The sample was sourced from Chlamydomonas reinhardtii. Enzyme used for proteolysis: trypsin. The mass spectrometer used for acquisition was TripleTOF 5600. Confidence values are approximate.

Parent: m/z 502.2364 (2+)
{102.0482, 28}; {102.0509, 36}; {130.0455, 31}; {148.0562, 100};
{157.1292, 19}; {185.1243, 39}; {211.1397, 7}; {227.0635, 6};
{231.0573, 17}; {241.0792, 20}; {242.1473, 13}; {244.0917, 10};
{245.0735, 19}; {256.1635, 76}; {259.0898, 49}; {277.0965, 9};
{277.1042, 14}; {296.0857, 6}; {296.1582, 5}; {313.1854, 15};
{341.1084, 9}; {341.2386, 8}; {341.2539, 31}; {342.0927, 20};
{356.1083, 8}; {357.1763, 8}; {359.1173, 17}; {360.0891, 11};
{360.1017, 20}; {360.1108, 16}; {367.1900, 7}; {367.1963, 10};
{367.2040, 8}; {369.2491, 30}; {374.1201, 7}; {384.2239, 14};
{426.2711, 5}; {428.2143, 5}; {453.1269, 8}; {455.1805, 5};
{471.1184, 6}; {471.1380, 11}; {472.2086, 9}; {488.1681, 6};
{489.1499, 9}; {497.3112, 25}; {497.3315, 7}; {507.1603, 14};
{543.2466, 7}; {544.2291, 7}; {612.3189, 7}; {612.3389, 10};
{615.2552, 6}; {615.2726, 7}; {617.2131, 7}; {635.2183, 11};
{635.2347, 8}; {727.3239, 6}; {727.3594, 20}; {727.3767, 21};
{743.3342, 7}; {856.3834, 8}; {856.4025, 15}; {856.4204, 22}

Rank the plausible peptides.
1) LAALQDDEE: very high, 99%

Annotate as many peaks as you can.
y2 277.1042
y4 507.1603
y5 635.2183
b3 256.1635
b4 369.2491
b5 497.3112
b6 612.3389
b7 727.3594
b8 856.4025
y2-H2O 259.0898
y3-H2O 374.1201
y4-H2O 489.1499
y5-H2O 617.2131
a4 341.2539
int. LQD 357.1763
int. AALQ 384.2239
int. ALQD 428.2143
int. LQDD 472.2086
int. QDDE 488.1681

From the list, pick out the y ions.
y2, y4 and y5.